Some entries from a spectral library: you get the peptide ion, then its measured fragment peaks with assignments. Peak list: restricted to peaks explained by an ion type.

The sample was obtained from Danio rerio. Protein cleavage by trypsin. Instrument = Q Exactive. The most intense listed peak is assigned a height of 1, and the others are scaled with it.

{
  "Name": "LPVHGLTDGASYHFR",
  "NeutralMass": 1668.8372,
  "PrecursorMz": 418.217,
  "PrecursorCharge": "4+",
  "mz": [120.08, 136.08, 175.12, 230.13, 308.17, 322.19, 334.19, 391.21, 459.25, 709.34, 837.40, 952.43],
  "i": [0.878, 0.939, 0.554, 0.239, 0.214, 0.768, 0.234, 0.246, 0.958, 1.000, 0.481, 0.262],
  "label": ["imm F", "imm Y", "y1", "y3²⁺", "internal-HGL", "y2", "internal-PVH", "internal-PVHG", "y3", "y5", "y7", "y8"]
}
Confidence: high

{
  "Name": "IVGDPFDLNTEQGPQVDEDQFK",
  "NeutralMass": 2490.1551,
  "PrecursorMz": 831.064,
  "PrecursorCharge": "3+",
  "mz": [185.16, 201.12, 213.16, 216.10, 226.12, 228.13, 229.12, 244.09, 283.14, 294.18, 360.15, 385.21, 473.24, 537.27, 553.26, 587.28, 666.31, 744.35, 781.34, 857.43, 880.41, 1105.52, 1162.54, 1273.58],
  "i": [1.000, 0.253, 0.589, 0.254, 0.665, 0.204, 0.150, 0.162, 0.273, 0.271, 0.672, 0.158, 0.177, 0.250, 0.153, 0.202, 0.324, 0.219, 0.618, 0.156, 0.378, 0.433, 0.365, 0.185],
  "label": ["a2", "internal-DL-CO", "b2", "internal-NT", "internal-PQ", "internal-LN", "internal-DL", "internal-DQ", "internal-QGP", "y2", "internal-DPF", "b4", "internal-PFDL", "y4", "y9²⁺", "internal-PFDLN", "y5", "b7", "y6", "b8", "y7", "y9", "y10", "y11-NH3"]
}
Confidence: fairly high